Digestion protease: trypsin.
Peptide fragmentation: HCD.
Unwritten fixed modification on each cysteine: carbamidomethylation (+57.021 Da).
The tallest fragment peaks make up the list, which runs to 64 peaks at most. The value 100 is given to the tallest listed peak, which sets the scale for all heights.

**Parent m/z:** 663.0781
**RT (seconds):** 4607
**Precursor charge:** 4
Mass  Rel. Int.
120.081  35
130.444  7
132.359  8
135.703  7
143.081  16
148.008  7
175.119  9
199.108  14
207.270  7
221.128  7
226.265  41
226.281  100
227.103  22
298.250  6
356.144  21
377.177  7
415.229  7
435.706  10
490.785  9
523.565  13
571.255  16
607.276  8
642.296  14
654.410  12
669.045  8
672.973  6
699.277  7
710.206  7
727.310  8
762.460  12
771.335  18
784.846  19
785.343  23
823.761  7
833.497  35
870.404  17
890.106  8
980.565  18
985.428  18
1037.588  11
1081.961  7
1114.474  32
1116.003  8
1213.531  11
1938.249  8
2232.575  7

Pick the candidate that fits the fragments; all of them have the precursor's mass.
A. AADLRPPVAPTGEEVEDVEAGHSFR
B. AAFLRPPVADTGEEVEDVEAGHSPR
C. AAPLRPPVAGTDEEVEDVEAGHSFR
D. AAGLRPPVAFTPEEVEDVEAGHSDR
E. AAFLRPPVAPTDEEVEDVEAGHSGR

D: AAGLRPPVAFTPEEVEDVEAGHSDR. Ion types: b and y; matched: 2 for A, 2 for B, 2 for C, 18 for D and 2 for E.

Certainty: 99%
Annotation: 175.119 -> y1, 377.177 -> y3, 571.255 -> y5, 642.296 -> y6, 771.335 -> y7, 870.404 -> y8, 435.706 -> y8++, 985.428 -> y9, 1114.474 -> y10, 1213.531 -> y11, 607.276 -> y11++, 784.846 -> y14++, 523.565 -> y14+++, 143.081 -> b2, 762.460 -> b8, 833.497 -> b9, 980.565 -> b10, 490.785 -> b10++, 727.310 -> y13-H2O++, 199.108 -> internal TP, 227.103 -> internal PE, 356.144 -> internal PEE, 699.277 -> internal PEEVED, 120.081 -> immonium F, 785.343 -> y14++ isotope